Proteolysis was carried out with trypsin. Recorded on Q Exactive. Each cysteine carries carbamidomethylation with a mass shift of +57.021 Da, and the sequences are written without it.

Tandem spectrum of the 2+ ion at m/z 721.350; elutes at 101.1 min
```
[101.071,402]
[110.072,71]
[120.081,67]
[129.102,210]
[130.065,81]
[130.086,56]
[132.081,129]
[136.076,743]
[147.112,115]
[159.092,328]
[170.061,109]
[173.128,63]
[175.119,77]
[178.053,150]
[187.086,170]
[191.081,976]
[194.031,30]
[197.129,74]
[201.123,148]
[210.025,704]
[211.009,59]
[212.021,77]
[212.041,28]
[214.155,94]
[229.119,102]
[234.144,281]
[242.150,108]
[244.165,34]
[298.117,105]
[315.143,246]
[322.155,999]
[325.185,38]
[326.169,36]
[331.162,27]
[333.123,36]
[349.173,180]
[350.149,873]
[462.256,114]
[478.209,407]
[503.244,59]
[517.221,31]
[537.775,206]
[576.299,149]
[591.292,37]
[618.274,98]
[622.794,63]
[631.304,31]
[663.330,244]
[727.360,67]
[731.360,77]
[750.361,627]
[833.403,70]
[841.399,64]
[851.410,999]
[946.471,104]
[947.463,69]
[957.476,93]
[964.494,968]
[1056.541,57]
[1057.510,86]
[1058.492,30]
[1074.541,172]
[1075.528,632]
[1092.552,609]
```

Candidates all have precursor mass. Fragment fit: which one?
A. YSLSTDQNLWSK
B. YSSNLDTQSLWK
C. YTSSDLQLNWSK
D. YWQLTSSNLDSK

D, namely YWQLTSSNLDSK. b and y ions that find a matching peak: 2 for A, 1 for B, 2 for C and 13 for D.

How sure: 99%
Annotated peaks: imm Q at 101.071, y1-H2O at 129.102, y1-NH3 at 130.086, imm Y at 136.076, y1 at 147.112, imm W at 159.092, internal LD-CO at 201.123, internal QL-CO at 214.155, internal LD at 229.119, y2 at 234.144, internal QL at 242.150, internal WQ at 315.143, a2 at 322.155, y3-H2O at 331.162, y3 at 349.173, b2 at 350.149, y4 at 462.256, b3 at 478.209, y10-H2O++ at 537.775, y5 at 576.299, b4 at 591.292, y11-NH3++ at 631.304, y6 at 663.330, y7 at 750.361, y8-H2O at 833.403, y8 at 851.410, y9-NH3 at 947.463, y9 at 964.494, y10-H2O at 1074.541, b9-H2O at 1075.528, y10 at 1092.552